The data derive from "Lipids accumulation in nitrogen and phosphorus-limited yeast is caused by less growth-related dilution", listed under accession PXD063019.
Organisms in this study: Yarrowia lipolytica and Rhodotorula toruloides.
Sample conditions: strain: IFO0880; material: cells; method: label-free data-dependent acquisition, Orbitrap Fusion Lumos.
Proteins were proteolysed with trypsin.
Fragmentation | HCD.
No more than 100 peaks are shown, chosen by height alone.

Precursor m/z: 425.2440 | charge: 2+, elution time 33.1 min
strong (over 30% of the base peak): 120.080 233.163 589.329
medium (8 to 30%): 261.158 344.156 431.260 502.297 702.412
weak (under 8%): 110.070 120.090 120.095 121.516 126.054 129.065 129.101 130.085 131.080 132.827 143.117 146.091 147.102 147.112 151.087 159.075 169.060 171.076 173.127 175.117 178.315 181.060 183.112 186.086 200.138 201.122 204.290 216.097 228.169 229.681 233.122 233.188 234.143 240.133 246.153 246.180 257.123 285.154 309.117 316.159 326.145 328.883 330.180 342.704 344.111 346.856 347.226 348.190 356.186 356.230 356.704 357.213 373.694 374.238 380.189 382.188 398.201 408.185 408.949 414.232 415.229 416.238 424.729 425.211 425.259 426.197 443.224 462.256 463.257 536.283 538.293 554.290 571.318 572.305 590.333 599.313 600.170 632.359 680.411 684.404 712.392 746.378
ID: FLSAGQVK, 99%
Elemental formula: C39H64N10O11; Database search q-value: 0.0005; Precursor neutral mass: 848.473 Da; Residues whose order the peaks leave open: none
Peak identities: immonium F 120.08, int. AG 129.07, y1-H2O 129.10, y1-NH3 130.09, int. SA-CO 131.08, y1 147.11, int. SA 159.08, int. LS-CO 173.13, int. LS-H2O 183.11, int. GQ 186.09, int. LS 201.12, int. SAG 216.10, y2-H2O 228.17, a2 233.16, y2 246.18, int. AGQ 257.12, b2 261.16, int. GQV 285.15, b3-H2O 330.18, y7-H2O 2+ 342.70, int. SAGQ 344.16, b3 348.19, y3-H2O 356.23, y3-NH3 357.21, y3 374.24, y4-NH3 414.23, parent-H2O 2+ 416.24, y4 431.26, y5 502.30, y6-H2O 571.32, y6-NH3 572.31, y6 589.33, y6 isotope 590.33, y7-H2O 684.40, y7 702.41